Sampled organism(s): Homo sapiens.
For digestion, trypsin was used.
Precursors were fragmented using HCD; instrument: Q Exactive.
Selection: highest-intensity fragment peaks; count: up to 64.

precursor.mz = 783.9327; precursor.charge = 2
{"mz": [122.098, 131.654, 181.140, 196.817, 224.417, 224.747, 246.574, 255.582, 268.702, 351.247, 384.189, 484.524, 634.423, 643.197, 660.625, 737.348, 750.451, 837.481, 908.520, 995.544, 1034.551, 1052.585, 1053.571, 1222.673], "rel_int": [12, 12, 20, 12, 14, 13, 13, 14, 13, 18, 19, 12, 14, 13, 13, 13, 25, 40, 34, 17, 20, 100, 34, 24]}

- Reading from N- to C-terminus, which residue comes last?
  Arginine, R.

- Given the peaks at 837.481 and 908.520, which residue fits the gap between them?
  The gap is 71.039, which matches alanine (A), residue mass 71.037.

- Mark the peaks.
  181.140 is y(1) | 351.247 is y(3) | 750.451 is y(7) | 837.481 is y(8) | 908.520 is y(9) | 995.544 is y(10) | 1052.585 is y(11) | 1222.673 is y(13) | 1034.551 is y(11)-18 | 384.189 is b(5)-18

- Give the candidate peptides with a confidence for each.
  1. LGSSGLGSASSIQAAVR[+6.0201] (very strong)

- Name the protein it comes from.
  E3 ubiquitin-protein ligase HUWE1 (HUWE1, Q7Z6Z7), residues 3750 to 3766.

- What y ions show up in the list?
  y1, y3, y7, y8, y9, y10, y11 and y13.

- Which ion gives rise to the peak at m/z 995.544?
  m/z 995.544 is due to y(10), that is, the last 10 residues (SASSIQAAVR), charge 1+.